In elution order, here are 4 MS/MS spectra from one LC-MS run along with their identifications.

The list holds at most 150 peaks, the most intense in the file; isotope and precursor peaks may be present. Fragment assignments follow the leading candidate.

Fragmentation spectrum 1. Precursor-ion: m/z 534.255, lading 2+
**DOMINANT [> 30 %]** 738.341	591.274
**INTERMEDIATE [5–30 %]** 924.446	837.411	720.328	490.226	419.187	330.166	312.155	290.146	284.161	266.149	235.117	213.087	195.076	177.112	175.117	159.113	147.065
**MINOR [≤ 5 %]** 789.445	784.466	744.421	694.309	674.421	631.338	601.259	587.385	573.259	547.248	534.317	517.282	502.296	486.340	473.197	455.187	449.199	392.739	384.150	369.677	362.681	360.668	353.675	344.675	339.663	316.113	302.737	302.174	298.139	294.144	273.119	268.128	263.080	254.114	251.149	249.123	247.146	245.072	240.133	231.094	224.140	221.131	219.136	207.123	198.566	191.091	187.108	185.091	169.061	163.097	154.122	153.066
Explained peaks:
y1 +R 175.117
y2 +D 290.146
y3 +E 419.187
y4 +A 490.226
y5 +T 591.274
y6 +F 738.341
y6++ 369.677
y7 +V 837.411
y8 +S 924.446
b2 +(ac)-TS 231.094
b3 +V 330.166
y2-NH3 273.119
y4-NH3 473.197
y5-H2O 573.259
y6-H2O 720.328
y6-H2O++ 360.668
b2-H2O 213.087
b3-H2O 312.155
a3 302.174
SV-CO internal 159.113
SV internal 187.108
VF internal 247.146
FT internal 249.123
AED internal 316.113
Best match: (ac)-TSVFTAEDR - 0.99
Organism: Chlamydomonas reinhardtii

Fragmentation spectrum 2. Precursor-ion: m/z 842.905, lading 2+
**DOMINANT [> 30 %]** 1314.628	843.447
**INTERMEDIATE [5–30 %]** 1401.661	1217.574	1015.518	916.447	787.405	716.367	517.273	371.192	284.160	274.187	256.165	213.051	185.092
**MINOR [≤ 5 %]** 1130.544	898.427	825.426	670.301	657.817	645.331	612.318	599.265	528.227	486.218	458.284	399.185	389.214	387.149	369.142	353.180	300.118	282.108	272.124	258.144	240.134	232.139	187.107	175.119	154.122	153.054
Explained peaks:
y1 +R 175.119
y2 +V 274.187
y3 +D 389.214
y5 +GA 517.273
y6 +Q 645.331
y7 +A 716.367
y8 +A 787.405
y9 +E 916.447
y10 +V 1015.518
y11 +D 1130.544
y12 +S 1217.574
y13 +P 1314.628
y13++ 657.817
y14 +S 1401.661
b2 +(ac)-AA 185.092
b3 +V 284.160
b4 +S 371.192
b7 +PSD 670.301
b4-H2O 353.180
a3 256.165
VS internal 187.107
AVS-H2O internal 240.134
AVS internal 258.144
SPS internal 272.124
PSD-H2O internal 282.108
PSD internal 300.118
SPSD internal 387.149
PSDV internal 399.185
PSDVE internal 528.227
PSDVEA internal 599.265
Best match: (ac)-AAVSPSDVEAAQGADVR - 0.90
Organism: Chlamydomonas reinhardtii

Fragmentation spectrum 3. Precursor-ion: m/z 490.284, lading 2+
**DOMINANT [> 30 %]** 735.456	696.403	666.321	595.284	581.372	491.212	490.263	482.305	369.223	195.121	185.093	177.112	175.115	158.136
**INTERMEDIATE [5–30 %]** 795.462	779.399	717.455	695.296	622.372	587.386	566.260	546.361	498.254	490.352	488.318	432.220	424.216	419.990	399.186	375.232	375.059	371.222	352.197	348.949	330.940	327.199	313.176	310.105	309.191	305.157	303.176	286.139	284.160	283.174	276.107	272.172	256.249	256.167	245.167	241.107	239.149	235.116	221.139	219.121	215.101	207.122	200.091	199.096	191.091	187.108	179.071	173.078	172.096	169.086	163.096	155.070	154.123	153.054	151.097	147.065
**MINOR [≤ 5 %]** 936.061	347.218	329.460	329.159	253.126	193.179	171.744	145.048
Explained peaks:
y1 +R 175.115
y2 +P 272.172
y3 +P 369.223
y4 +L 482.305
y5 +V 581.372
y6 +D 696.403
y7 +V 795.462
b2 +(ac)-AA 185.093
b3 +V 284.160
b4 +D 399.186
b5 +V 498.254
y3-NH3 352.197
a3 256.167
AVD internal 286.139
Best match: (ac)-AAVDVLPPR - 0.99
Organism: Chlamydomonas reinhardtii

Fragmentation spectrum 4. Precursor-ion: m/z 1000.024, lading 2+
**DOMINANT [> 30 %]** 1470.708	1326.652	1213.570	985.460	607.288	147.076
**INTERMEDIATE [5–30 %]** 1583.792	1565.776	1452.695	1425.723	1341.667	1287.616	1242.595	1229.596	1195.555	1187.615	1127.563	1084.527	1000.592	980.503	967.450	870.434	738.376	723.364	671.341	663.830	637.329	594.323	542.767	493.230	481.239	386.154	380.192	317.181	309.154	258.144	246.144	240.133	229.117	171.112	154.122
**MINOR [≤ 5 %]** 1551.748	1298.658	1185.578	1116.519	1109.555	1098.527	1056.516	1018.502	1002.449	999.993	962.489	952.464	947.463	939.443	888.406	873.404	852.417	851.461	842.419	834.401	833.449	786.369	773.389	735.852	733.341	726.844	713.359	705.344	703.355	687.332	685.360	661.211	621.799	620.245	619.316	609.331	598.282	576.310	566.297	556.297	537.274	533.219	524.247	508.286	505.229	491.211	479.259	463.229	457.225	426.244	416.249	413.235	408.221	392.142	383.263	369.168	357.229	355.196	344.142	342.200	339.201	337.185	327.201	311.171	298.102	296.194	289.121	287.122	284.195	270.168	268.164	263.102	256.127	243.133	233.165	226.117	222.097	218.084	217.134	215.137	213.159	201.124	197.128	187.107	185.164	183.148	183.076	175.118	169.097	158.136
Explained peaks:
y1 +Q 147.076
y2 +V 246.144
y3 +A 317.181
y4 +V 416.249
b3 +GSI 258.144
b4 +P 355.196
b6 +PN 566.297
b7 +A 637.329
b8 +T 738.376
b9 +L 851.461
b10 +E 980.503
b11 +F 1127.563
b12 +D 1242.595
b13 +V 1341.667
b14 +E 1470.708
b15 +L 1583.792
y2-NH3 229.117
b3-H2O 240.133
b4-H2O 337.185
b7-H2O 619.316
b9-H2O 833.449
b10-H2O 962.489
b11-H2O 1109.555
b14-H2O 1452.695
b15-H2O 1565.776
a4 327.201
a7 609.331
LVA internal 284.195
PPN internal 309.154
VEL internal 342.200
DVE internal 344.142
PPNA internal 380.192
LVAV internal 383.263
EFD internal 392.142
DVEL internal 457.225
PPNAT internal 481.239
EFDV internal 491.211
LEFD internal 505.229
PPNATL internal 594.323
Best match: GSIPPNATLEFDVELVAVQ - 0.99
Organism: Chlamydomonas reinhardtii

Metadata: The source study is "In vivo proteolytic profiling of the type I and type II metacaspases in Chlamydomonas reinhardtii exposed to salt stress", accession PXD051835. Organism: Chlamydomonas reinhardtii. Digestion of the proteins employed trypsin. Acquired on Q Exactive HF.